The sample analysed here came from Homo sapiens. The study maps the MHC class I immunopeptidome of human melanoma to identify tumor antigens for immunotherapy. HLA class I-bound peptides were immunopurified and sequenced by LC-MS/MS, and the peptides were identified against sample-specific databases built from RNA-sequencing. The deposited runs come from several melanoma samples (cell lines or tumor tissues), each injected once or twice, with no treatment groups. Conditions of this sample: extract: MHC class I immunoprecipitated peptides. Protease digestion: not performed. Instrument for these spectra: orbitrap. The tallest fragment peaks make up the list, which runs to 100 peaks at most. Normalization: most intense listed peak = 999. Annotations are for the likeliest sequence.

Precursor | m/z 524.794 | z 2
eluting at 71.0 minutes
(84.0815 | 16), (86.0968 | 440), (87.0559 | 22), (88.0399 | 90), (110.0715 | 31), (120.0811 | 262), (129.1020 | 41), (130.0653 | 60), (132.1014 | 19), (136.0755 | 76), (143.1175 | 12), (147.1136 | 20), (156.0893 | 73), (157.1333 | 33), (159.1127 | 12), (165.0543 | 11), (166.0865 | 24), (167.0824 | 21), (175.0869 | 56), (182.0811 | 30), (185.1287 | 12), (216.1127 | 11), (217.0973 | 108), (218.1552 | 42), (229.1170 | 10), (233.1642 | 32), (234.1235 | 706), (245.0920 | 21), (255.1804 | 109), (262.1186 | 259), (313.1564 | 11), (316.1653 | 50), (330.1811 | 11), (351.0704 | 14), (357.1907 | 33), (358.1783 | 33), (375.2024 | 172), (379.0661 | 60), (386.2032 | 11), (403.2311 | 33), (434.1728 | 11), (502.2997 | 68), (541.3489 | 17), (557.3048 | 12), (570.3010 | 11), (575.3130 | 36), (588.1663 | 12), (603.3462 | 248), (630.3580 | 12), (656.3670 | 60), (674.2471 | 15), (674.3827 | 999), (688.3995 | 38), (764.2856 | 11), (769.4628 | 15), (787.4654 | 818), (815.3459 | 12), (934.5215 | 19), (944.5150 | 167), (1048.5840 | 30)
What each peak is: y3 (403.2311), y4 (502.2997), y5 (603.3462), y6 (674.3827), y7 (787.4654), b2 (262.1186), b3 (375.2024), y2-H2O (229.1170), y3-NH3 (386.2032), y6-H2O (656.3670), y7-H2O (769.4628), b2-NH3 (245.0920), b3-H2O (357.1907), b3-NH3 (358.1783), a1 (87.0559), a2 (234.1235), precursor (1048.5840), internal-IA-CO (157.1333), internal-IA (185.1287), imm. L/I (86.0968), imm. F (120.0811)
Top hit: NFIATVREV (99%)
Modified residues: none
Monoisotopic mass: 1047.5713 Da
Cleavages seen: 5 of 8
Protein match: High mobility group protein 20A (HMG20A, Q9NP66)
Protein's organism: Homo sapiens
Order taken from the database: N1-F2, R7-V9